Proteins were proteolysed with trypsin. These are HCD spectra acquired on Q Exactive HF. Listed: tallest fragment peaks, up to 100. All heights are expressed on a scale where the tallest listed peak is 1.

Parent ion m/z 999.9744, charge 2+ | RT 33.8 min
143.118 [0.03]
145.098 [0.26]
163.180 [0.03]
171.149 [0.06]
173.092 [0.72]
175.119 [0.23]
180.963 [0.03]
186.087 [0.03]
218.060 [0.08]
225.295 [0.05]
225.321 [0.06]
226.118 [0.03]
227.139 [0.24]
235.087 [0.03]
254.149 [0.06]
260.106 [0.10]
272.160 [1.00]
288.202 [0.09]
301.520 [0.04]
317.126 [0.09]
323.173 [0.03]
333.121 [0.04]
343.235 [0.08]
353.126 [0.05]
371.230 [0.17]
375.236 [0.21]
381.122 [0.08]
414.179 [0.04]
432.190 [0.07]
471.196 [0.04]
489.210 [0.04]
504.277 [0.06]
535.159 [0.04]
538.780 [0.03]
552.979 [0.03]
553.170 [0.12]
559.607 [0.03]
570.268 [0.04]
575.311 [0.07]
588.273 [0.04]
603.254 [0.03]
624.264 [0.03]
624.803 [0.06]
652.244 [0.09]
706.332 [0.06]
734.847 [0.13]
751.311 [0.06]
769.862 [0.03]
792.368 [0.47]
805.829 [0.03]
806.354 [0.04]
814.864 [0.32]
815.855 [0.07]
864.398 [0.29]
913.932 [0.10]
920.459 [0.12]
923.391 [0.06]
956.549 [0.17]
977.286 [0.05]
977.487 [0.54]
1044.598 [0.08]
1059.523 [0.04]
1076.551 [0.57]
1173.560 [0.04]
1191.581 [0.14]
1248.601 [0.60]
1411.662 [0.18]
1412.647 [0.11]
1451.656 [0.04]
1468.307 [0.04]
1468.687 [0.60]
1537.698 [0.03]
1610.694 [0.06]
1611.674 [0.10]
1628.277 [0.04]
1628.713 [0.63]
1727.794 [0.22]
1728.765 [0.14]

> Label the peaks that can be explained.
175.119 (y1 +R) | 288.202 (y2 +L) | 375.236 (y3 +S) | 504.277 (y4 +E) | 575.311 (y5 +A) | 792.368 (y7 +GC(cam)) | 920.459 (y8 +K) | 977.487 (y9 +G) | 1076.551 (y10 +V) | 538.780 (y10^2+) | 1191.581 (y11 +D) | 1248.601 (y12 +G) | 624.803 (y12^2+) | 1411.662 (y13 +Y) | 706.332 (y13^2+) | 1468.687 (y14 +G) | 734.847 (y14^2+) | 1628.713 (y15 +C(cam)) | 814.864 (y15^2+) | 1727.794 (y16 +V) | 864.398 (y16^2+) | 913.932 (y17^2+ +V) | 173.092 (b2 +TA) | 272.160 (b3 +V) | 371.230 (b4 +V) | 588.273 (b6 +C(cam)G) | 923.391 (b9 +YGD) | 1059.523 (y10-NH3) | 1173.560 (y11-H2O) | 1451.656 (y14-NH3) | 1610.694 (y15-H2O) | 1611.674 (y15-NH3) | 806.354 (y15-NH3^2+) | 254.149 (b3-H2O) | 570.268 (b6-H2O) | 145.098 (a2) | 343.235 (a4) | 218.060 (internal C(cam)G) | 260.106 (internal VC(cam)) | 317.126 (internal VC(cam)G) | 381.122 (internal C(cam)GY)

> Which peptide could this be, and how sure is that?
TAVVC(cam)GYGDVGKGC(cam)AESLR (0.99)

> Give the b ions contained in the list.
b2, b3, b4, b6 and b9.

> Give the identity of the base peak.
The peak at m/z 272.160 is b3: the first 3 residues (TAV), charge 1+.